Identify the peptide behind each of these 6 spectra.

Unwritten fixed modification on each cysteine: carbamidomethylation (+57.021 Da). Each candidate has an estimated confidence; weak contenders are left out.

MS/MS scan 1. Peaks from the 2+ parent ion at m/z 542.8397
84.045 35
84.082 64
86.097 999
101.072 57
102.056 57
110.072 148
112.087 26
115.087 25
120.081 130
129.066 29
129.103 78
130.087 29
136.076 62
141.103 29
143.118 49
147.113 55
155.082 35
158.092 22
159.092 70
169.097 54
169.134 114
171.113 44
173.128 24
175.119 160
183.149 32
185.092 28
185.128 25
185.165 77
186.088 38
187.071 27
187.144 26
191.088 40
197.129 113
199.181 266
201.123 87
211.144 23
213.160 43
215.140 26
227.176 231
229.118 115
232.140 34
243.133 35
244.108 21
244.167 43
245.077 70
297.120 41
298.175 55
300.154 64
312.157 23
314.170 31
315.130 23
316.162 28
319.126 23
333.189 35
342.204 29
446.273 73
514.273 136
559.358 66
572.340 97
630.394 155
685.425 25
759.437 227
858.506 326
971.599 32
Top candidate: ILVEALLTGR
P(correct): 99%
Modified residues: none
Calculated mass: 1083.6652 Da
Protein: D-alanine--D-alanine ligase (ddl, A0ABY3YZ19)
Organism: Streptomyces rimosus
Order taken from the database: none
Fragment annotation: 84.045 immonium E-H2O | 86.097 immonium L/I | 102.056 immonium E | 112.087 immonium R-NH3 | 158.092 y1-NH3 | 175.119 y1 | 185.128 int. AL | 185.165 int. LV-CO | 187.144 int. LT-CO | 197.129 int. LT-H2O | 199.181 a2 | 201.123 int. VE-CO | 213.160 int. LV | 215.140 int. LT | 227.176 b2 | 229.118 int. VE | 232.140 y2 | 300.154 int. VEA | 314.170 int. EAL | 316.162 y3-NH3 | 333.189 y3 | 342.204 int. LVE | 446.273 y4 | 559.358 y5 | 630.394 y6 | 759.437 y7 | 858.506 y8 | 971.599 y9

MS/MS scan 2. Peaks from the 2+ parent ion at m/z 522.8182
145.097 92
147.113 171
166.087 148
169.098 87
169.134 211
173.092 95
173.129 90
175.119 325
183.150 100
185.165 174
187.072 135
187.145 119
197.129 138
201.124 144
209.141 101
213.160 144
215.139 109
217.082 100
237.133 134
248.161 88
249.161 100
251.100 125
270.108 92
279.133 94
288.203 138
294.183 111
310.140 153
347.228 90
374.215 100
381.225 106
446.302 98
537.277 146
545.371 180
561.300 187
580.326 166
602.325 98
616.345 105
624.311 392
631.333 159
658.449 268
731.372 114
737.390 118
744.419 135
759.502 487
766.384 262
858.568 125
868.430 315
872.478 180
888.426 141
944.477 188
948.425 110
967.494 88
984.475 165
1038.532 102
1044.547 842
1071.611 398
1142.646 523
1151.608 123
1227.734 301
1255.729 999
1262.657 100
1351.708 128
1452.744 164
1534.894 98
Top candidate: ADVTLVVVTK
P(correct): 90%
Modified residues: none
Calculated mass: 1043.6227 Da
Protein: Pyridoxal phosphate homeostasis protein (SRIMR7_30645, A0ABY3ZDK8)
Organism: Streptomyces rimosus
Order taken from the database: A1-D2
Fragment annotation: 147.113 y1 | 187.072 b2 | 248.161 y2 | 347.228 y3 | 446.302 y4 | 545.371 y5 | 658.449 y6 | 759.502 y7 | 858.568 y8

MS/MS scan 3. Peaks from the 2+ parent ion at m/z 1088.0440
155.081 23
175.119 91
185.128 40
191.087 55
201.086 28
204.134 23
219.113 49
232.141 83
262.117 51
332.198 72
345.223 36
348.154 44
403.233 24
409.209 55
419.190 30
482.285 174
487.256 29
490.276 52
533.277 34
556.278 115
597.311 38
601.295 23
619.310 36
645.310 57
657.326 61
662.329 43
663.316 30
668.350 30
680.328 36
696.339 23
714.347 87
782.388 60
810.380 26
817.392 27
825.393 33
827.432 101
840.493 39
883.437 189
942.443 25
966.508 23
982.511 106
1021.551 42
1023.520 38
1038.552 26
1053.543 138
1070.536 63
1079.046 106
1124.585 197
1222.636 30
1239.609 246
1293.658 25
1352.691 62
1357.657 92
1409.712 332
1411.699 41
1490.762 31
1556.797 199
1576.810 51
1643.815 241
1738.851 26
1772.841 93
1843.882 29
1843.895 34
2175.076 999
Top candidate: LAFAESFGLDAAVTNADHLGR
P(correct): 99%
Modified residues: none
Calculated mass: 2174.0756 Da
Protein: 2-deoxy-scyllo-inosamine dehydrogenase (tdh, A0ABY3Z938)
Organism: Streptomyces rimosus
Order taken from the database: L1-A2
Fragment annotation: 175.119 y1 | 185.128 b2 | 201.086 int. AE | 219.113 int. AF | 232.141 y2 | 332.198 b3 | 345.223 y3 | 348.154 int. FAE | 403.233 b4 | 419.190 int. AFAE | 482.285 y4 | 597.311 y5 | 601.295 b6-H2O | 619.310 b6 | 668.350 y6 | 782.388 y7 | 883.437 y8 | 982.511 y9 | 1053.543 y10 | 1079.046 prec-H2O++ | 1124.585 y11 | 1239.609 y12 | 1352.691 y13 | 1409.712 y14 | 1556.797 y15 | 1643.815 y16 | 1772.841 y17 | 1843.895 y18 | 2175.076 prec

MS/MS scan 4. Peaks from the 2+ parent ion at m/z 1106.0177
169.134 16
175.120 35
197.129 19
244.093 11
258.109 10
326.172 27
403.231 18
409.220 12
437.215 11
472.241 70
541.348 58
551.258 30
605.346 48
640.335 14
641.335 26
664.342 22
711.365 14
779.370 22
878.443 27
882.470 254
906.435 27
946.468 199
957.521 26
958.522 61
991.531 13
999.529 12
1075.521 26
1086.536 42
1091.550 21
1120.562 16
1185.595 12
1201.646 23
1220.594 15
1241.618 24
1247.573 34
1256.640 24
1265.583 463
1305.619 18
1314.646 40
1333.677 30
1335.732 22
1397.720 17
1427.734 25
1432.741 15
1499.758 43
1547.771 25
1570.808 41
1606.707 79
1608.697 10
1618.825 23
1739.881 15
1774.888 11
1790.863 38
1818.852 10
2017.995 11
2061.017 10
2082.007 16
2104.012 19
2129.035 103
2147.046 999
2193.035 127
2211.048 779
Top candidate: ELYTGGERPFDPEDLVM[+15.9949]AR
P(correct): 90%
Modified residues: oxidation on M17
Calculated mass: 2210.0314 Da
Protein: Uncharacterized protein (SRIMR7_01005, A0ABY3YTB0)
Organism: Streptomyces rimosus
Order taken from the database: L2-R8, P9-D11, P12-D14, L15-V16, M17-A18
Fragment annotation: 175.120 y1 | 244.093 int. GGE | 541.348 y5-CH4SO | 605.346 y5 | 878.443 a8 | 882.470 y8-CH4SO | 906.435 b8 | 946.468 y8 | 1241.618 y11-CH4SO | 1247.573 b11-H2O | 1265.583 b11 | 1305.619 y11 | 1397.720 y12-CH4SO | 1606.707 b14 | 1790.863 a16 | 1818.852 b16 | 2017.995 y18-CH4SO | 2082.007 y18 | 2211.048 prec

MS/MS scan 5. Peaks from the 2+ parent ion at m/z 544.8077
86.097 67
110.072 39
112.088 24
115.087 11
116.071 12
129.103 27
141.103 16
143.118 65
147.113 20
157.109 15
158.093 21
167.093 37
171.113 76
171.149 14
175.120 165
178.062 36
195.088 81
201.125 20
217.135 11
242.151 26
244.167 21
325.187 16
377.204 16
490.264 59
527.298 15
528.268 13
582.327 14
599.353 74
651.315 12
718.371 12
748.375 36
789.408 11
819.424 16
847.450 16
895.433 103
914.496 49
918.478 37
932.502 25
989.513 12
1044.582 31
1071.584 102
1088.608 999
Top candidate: RLTLDVTDR
P(correct): 99%
Modified residues: none
Calculated mass: 1087.5986 Da
Protein: Chaperone protein ClpB (clpB, A0ABY3Z426)
Organism: Streptomyces rimosus
Order taken from the database: L4-D5, V6-D8
Fragment annotation: 86.097 immonium L/I | 112.088 immonium R-NH3 | 157.109 y1-H2O | 158.093 y1-NH3 | 175.120 y1 | 490.264 y4 | 582.327 b5-NH3 | 599.353 b5 | 718.371 y6 | 819.424 y7 | 914.496 b8 | 932.502 y8 | 1088.608 prec

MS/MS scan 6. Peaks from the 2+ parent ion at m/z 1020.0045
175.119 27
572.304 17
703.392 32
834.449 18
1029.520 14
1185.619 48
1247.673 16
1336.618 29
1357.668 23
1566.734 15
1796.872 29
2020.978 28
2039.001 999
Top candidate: LEAAAPEGDRPGGDACAILR
P(correct): 90%
Modified residues: only the fixed ones
Calculated mass: 2037.9902 Da
Protein: DUF2344 domain-containing protein (SRIMR7_27160, A0ABY3Z6Q3)
Organism: Streptomyces rimosus
Order taken from the database: L1-E2, A3-E7, G8-D9, P11-D14, A15-L19
Fragment annotation: 175.119 y1 | 703.392 y6 | 1029.520 y10 | 1185.619 y11 | 1336.618 b14 | 1357.668 y13 | 1566.734 y15-NH3 | 1796.872 y18 | 2039.001 prec

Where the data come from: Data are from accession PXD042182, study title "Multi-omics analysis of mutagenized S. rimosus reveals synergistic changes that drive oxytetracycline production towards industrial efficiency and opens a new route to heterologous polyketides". Organism: Streptomyces rimosus subsp. rimosus. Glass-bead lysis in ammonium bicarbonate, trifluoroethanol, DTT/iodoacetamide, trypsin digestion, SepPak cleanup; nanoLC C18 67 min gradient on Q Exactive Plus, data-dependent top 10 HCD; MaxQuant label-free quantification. Cleaved with trypsin. Fragment m/z values are singly charged equivalents where a charge could be assigned, and as recorded otherwise.